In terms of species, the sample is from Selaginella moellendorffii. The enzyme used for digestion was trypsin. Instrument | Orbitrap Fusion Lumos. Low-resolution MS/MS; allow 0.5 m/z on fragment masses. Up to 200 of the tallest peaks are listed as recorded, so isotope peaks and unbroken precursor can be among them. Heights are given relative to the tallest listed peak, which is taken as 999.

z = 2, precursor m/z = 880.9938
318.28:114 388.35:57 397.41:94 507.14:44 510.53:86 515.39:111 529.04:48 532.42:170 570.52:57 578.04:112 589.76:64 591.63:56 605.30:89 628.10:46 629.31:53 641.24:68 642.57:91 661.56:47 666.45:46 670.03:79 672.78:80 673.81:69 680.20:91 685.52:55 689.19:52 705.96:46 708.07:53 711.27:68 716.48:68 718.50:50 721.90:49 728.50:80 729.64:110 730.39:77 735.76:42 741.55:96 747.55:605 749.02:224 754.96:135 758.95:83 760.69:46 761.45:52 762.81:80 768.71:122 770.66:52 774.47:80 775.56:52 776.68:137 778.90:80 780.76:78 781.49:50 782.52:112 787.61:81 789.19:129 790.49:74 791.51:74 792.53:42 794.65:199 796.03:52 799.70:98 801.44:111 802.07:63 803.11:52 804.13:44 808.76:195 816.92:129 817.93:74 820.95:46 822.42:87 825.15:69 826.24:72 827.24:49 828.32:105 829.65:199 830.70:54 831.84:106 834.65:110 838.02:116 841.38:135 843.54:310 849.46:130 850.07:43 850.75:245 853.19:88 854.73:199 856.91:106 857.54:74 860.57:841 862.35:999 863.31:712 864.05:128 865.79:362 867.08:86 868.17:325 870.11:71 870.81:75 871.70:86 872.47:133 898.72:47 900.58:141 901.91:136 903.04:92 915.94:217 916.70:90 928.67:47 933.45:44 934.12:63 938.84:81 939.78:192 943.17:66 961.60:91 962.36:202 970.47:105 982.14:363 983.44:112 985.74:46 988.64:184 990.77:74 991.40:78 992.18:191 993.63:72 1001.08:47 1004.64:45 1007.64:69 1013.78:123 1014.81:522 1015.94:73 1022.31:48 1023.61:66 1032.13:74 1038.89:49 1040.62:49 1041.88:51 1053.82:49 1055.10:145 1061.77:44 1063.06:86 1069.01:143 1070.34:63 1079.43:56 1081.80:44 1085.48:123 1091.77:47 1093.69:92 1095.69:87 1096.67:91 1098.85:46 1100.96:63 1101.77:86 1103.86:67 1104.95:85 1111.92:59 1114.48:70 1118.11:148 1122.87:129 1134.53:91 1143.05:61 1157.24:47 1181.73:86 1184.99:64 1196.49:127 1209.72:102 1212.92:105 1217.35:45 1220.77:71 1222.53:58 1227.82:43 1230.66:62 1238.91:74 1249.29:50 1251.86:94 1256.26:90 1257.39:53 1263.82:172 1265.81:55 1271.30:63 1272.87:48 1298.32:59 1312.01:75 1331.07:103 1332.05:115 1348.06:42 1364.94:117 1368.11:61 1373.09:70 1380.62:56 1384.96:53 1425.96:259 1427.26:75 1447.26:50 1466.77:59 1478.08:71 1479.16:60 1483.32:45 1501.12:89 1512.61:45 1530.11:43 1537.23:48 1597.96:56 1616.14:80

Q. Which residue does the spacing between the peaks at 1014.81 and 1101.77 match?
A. Subtraction gives 86.96, which matches the residue mass of serine (S) (87.03).

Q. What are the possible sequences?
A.
* ALVILEDFLSQTLGNK	confident

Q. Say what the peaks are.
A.
| m/z | ion |
|---|---|
| 318.28 | y(3) |
| 397.41 | b(4) |
| 510.53 | b(5) |
| 515.39 | y(5)-NH3 |
| 532.42 | y(5) |
| 747.55 | y(7) |
| 789.19 | y(14)^2 |
| 843.54 | y(8)-NH3 |
| 860.57 | y(8) |
| 1007.64 | y(9) |
| 1014.81 | b(9) |
| 1015.94 | b(9) isotope |
| 1101.77 | b(10) |
| 1122.87 | y(10) |
| 1251.86 | y(11) |
| 1364.94 | y(12) |
| 1425.96 | b(13)-H2O |
| 1501.12 | b(14) |
| 1597.96 | b(15)-NH3 |

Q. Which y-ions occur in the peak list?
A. y3, y5, y7, y8, y9, y10, y11, y12 and y14.

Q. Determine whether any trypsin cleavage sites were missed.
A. No site was missed.